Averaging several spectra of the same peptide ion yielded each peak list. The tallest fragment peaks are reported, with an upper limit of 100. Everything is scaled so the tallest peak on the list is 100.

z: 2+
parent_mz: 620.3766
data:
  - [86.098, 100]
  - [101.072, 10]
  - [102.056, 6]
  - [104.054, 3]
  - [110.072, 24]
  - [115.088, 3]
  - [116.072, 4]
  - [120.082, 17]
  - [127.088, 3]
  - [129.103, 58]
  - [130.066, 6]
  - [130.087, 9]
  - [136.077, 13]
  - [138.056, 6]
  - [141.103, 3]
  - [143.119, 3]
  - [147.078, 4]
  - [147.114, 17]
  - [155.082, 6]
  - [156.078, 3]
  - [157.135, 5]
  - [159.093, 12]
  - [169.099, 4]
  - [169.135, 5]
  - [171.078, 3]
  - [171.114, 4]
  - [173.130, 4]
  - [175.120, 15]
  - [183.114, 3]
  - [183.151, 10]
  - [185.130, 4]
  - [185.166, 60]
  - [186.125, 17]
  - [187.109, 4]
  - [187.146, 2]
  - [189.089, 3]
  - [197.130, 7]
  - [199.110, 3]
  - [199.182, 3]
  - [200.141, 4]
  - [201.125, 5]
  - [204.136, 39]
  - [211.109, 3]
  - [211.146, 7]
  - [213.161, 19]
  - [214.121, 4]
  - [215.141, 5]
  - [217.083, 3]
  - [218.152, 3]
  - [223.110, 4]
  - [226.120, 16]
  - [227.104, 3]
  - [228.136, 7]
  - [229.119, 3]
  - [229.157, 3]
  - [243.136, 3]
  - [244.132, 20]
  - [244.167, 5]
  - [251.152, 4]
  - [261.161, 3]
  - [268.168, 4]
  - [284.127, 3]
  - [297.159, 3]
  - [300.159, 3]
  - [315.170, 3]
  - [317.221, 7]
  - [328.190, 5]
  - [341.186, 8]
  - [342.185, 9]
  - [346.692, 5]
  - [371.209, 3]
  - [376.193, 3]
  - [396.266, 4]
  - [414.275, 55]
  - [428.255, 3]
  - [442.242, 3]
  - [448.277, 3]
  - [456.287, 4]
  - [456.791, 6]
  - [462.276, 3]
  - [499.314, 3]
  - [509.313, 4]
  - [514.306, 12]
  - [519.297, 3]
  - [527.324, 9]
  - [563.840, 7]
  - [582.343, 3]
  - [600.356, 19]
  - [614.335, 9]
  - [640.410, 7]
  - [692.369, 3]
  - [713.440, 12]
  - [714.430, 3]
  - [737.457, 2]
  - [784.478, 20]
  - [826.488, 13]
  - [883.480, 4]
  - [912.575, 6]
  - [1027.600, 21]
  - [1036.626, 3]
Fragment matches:
86.10 → immonium L/I
185.17 → a2
129.10 → y1-H2O
414.28 → y4
204.14 → y2
1027.60 → y9
244.13 → int DK
784.48 → y7
213.16 → b2
600.36 → y5
147.11 → y1
186.13 → y2-H2O
826.49 → b7
713.44 → y6
514.31 → y9²⁺
159.09 → immonium W
183.15 → int PL-CO
527.32 → b5
130.09 → y1-NH3
640.41 → b6
563.84 → y10²⁺
317.22 → y3
211.15 → int PL
456.79 → y8²⁺
912.58 → y8
328.19 → b3
157.14 → int AL-CO
509.31 → b5-H2O
185.13 → int AL
187.11 → y2-NH3
200.14 → int KA
268.17 → int PLG
171.11 → int LG
396.27 → y4-H2O
456.29 → b4
143.12 → int LG-CO
315.17 → int DKA
499.31 → int KALW
371.21 → int ALW
448.28 → y8-NH3²⁺
1036.63 → b9
428.26 → int DKAL
462.28 → b8²⁺
Plausible peptides:
#1 LVDKALWPLGK	0.99
Modifications: none
Molecular formula: C60H98N14O14
Theoretical neutral mass: 1238.7387 Da
Cleavages seen: 10 of 10
Source protein: Phosphoenolpyruvate carboxylase (ppc, P00864)
Protein positions: 786-796
Organism: Escherichia coli
Order not shown by the fragments: none

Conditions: The biological source of the sample is Escherichia coli. Ion dissociation was performed by HCD.